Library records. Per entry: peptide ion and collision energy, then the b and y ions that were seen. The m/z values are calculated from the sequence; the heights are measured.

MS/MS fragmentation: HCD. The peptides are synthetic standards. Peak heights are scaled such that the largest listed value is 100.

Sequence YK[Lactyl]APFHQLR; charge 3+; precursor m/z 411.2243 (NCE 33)
175.119;89 = y1
277.164;39 = y4^2+
288.203;26 = y2
350.698;25 = y5^2+
364.187;30 = b2
399.224;67 = y6^2+
416.262;65 = y3
434.743;9 = y7^2+
435.224;22 = b3
553.320;100 = y4
700.389;79 = y5
797.442;83 = y6
868.479;7 = y7

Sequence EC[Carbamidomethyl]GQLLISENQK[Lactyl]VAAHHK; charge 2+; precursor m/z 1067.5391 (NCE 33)
284.172;26 = y2
421.231;22 = y3
492.268;18 = y4
563.305;33 = y5
662.373;17 = y6
1104.591;19 = y9
1233.633;20 = y10
1320.666;100 = y11
1433.750;59 = y12
1546.834;32 = y13

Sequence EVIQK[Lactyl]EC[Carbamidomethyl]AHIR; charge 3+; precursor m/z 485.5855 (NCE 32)
175.119;100 = y1
213.135;6 = y3^2+
229.118;43 = b2
248.653;1 = y4^2+
288.203;39 = y2
425.262;22 = y3
480.229;1 = b7^2+
493.248;40 = y7^2+
515.747;1 = b8^2+
584.277;4 = b9^2+
613.819;1 = y9^2+
656.330;9 = y5
670.377;33 = b5

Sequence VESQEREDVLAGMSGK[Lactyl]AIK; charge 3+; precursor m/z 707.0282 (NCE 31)
147.113;61 = y1
229.118;100 = b2
260.197;6 = y2
316.150;17 = b3
331.234;3 = y3
403.726;4 = y7^2+
432.236;1 = y8^2+
487.215;17 = b8^2+
531.350;1 = y4
536.749;2 = b9^2+
573.251;2 = b5
588.372;19 = y5
628.810;6 = b11^2+
657.320;15 = b12^2+
675.404;55 = y6
729.353;3 = b6
766.357;3 = b14^2+
806.444;5 = y7
838.438;14 = y15^2+
863.466;57 = y8
902.467;3 = y16^2+
934.503;32 = y9
945.983;24 = y17^2+
973.422;32 = b8
1010.504;9 = y18^2+
1047.587;21 = y10
1072.491;29 = b9
1146.655;1 = y11
1185.575;17 = b10
1256.612;1 = b11
1313.633;2 = b12
1444.674;1 = b13

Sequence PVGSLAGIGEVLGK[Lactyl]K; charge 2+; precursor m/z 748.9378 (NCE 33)
147.113;12 = y1
197.128;50 = b2
254.150;38 = b3
341.182;47 = b4
347.229;20 = y2
404.250;57 = y3
454.266;16 = b5
517.334;46 = y4
525.303;12 = b6
582.325;10 = b7
616.403;24 = y5
695.409;7 = b8
745.445;9 = y6
752.430;2 = b9
802.467;72 = y7
881.473;7 = b10
915.551;21 = y8
972.572;91 = y9
980.541;6 = b11
1043.609;97 = y10
1093.625;2 = b12
1150.647;2 = b13
1156.694;28 = y11
1243.726;17 = y12
1300.747;100 = y13
1399.816;18 = y14

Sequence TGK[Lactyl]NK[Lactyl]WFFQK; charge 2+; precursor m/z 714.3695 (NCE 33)
147.113;61 = y1
159.076;13 = b2
275.171;45 = y2
359.193;76 = b3
422.240;100 = y3
473.235;25 = b4
535.277;6 = y7^2+
569.308;90 = y4
635.335;5 = y8^2+
673.352;24 = b5
755.388;74 = y5
859.431;11 = b6
955.504;45 = y6
1006.499;14 = b7
1069.547;74 = y7
1153.568;3 = b8
1269.663;8 = y8
1326.684;8 = y9

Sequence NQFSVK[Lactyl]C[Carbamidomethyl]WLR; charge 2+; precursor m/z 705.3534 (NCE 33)
175.119;88 = y1
243.109;100 = b2
288.203;24 = y2
390.177;31 = b3
474.282;20 = y3
1020.530;37 = y7

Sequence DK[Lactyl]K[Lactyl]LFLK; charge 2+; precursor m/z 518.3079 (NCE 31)
147.113;100 = y1
260.197;45 = y2
316.150;26 = b2
407.265;46 = y3
445.255;16 = b6^2+
460.794;16 = y6^2+
516.266;45 = b3
520.349;44 = y4
629.350;15 = b4
720.465;94 = y5
776.419;7 = b5
889.503;5 = b6
920.582;2 = y6

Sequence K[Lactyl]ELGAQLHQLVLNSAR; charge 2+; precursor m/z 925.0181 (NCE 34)
175.119;18 = y1
246.156;4 = y2
330.166;35 = b2
333.188;10 = y3
443.250;19 = b3
447.231;17 = y4
500.271;6 = b4
519.296;13 = y9^2+
539.288;1 = b9^2+
560.315;32 = y5
571.309;8 = b5
575.838;2 = y10^2+
595.830;1 = b10^2+
639.867;2 = y11^2+
659.383;28 = y6
675.386;8 = y12^2+
699.367;11 = b6
703.897;13 = y13^2+
760.439;30 = y14^2+
772.468;38 = y7
812.451;8 = b7
824.960;7 = y15^2+
900.526;59 = y8
949.510;11 = b8
1037.585;100 = y9
1077.569;13 = b9
1150.669;48 = y10
1190.653;13 = b10
1278.728;33 = y11
1289.721;13 = b11
1349.765;14 = y12
1402.805;4 = b12
1406.786;38 = y13
1516.848;3 = b13
1519.870;20 = y14
1648.913;3 = y15
1674.917;1 = b15

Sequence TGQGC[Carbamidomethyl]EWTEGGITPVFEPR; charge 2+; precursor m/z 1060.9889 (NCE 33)
159.076;13 = b2
175.119;26 = y1
272.172;100 = y2
287.135;12 = b3
344.156;9 = b4
401.214;14 = y3
504.187;5 = b5
548.283;16 = y4
633.230;3 = b6
647.351;4 = y5
744.404;70 = y6
819.309;3 = b7
845.452;38 = y7
920.357;3 = b8
958.536;11 = y8
1015.557;25 = y9
1072.579;79 = y10
1201.621;51 = y11
1302.669;76 = y12
1488.748;41 = y13
1617.791;11 = y14
1777.821;3 = y15
1834.843;6 = y16

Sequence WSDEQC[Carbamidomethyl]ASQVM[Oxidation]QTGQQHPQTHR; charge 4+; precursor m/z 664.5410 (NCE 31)
175.119;30 = y1
274.119;13 = b2
312.178;4 = y2
319.672;2 = y5^2+
388.202;4 = y6^2+
389.146;9 = b3
397.199;9 = y10^3+
413.226;16 = y3
488.897;8 = y12^3+
516.260;5 = y8^2+
518.188;11 = b4
521.920;9 = y13^3+
541.284;4 = y4
544.771;28 = y9^2+
595.295;47 = y10^2+
638.337;81 = y5
646.247;32 = b5
659.324;18 = y11^2+
732.842;100 = y12^2+
775.396;15 = y6
782.376;50 = y13^2+
827.682;4 = b21^3+
846.405;14 = y14^2+
889.921;5 = y15^2+
903.454;6 = y7
925.440;6 = y16^2+
1031.513;1 = y8
1088.534;10 = y9
1189.582;3 = y10
1317.641;2 = y11